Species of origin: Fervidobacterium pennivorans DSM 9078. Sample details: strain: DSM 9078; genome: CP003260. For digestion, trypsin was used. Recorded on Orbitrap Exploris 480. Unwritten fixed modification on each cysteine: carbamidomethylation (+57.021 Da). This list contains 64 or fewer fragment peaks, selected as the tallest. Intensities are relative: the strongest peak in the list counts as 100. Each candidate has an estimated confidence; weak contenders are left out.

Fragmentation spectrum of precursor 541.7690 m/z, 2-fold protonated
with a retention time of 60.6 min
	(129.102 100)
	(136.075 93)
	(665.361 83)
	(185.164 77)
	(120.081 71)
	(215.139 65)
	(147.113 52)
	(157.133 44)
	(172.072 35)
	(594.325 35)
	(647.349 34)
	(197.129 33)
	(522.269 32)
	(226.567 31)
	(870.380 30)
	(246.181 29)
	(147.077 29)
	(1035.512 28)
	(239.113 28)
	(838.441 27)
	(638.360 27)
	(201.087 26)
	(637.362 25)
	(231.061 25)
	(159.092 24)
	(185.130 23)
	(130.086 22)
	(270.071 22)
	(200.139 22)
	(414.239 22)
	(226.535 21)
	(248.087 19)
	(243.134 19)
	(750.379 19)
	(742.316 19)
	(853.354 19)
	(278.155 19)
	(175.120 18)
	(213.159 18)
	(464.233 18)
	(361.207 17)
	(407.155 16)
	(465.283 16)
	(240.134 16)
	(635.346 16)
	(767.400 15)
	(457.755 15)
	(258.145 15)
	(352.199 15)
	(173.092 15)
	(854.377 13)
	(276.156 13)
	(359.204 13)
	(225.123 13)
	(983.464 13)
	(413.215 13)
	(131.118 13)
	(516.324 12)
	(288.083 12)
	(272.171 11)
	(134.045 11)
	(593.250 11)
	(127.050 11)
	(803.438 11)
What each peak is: y1 (147.113), y2 (278.155), y3 (464.233), y5 (742.316), y6 (870.380), y7 (983.464), b2 (213.159), y1-H2O (129.102), y1-NH3 (130.086), y6-NH3 (853.354), a2 (185.164), internal-QDY (407.155), immonium Y (136.075), immonium W (159.092)
Putative peptide: VLQDYWMK [confident]
Modified residues: none
Molecular formula: C51H75N11O13S
Intensity explained: 30%
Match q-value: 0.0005
Protein: Carbohydrate ABC transporter substrate-binding protein, CUT1 family (Ferpe_1016, H9UC82)
Measured neutral mass: 1081.523 Da
Order not shown by the fragments: D4-Y5
Apparently also in the isolation window: LAFEKGEVDIYSPR (3+, m/z 541.95): y1 (175.120), b2 (185.130), y2 (272.171), y3 (359.204), y4 (522.269), y5 (635.346), y6 (750.379), y9 (1035.512)